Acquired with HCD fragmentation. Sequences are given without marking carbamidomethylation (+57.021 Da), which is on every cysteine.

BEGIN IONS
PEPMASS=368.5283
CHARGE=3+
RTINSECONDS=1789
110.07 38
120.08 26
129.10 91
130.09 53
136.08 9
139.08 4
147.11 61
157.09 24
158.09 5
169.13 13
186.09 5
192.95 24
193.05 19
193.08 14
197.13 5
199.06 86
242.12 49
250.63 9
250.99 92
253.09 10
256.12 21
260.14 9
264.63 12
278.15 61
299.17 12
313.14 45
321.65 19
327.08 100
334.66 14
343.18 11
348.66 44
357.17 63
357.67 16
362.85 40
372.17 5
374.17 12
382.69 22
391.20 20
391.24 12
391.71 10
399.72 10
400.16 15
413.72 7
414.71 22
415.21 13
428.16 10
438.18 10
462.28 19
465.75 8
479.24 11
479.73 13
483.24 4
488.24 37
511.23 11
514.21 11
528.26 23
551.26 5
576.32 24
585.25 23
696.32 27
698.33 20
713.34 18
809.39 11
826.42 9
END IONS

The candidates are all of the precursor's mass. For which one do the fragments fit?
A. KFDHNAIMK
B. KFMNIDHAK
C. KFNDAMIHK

Answer: A (KFDHNAIMK).

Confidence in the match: secure, 99%
Assignments:
- 147.11: y_1
- 278.15: y_2
- 391.24: y_3
- 462.28: y_4
- 576.32: y_5
- 414.71: y_7(2+)
- 488.24: y_8(2+)
- 391.20: b_3
- 528.26: b_4
- 264.63: b_4(2+)
- 321.65: b_5(2+)
- 713.34: b_6
- 357.17: b_6(2+)
- 826.42: b_7
- 413.72: b_7(2+)
- 479.24: b_8(2+)
- 129.10: y_1-18
- 130.09: y_1-17
- 260.14: y_2-18
- 479.73: y_8-17(2+)
- 374.17: b_3-17
- 511.23: b_4-17
- 256.12: b_4-17(2+)
- 313.14: b_5-17(2+)
- 696.32: b_6-17
- 348.66: b_6-17(2+)
- 809.39: b_7-17
- 362.85: parent-17(3+)
- 158.09: NA-28 internal
- 186.09: NA internal
- 253.09: DH internal
- 299.17: NAI internal
- 400.16: FDH internal
- 438.18: DHNA internal
- 514.21: FDHN internal
- 110.07: Imm-H
- 120.08: Imm-F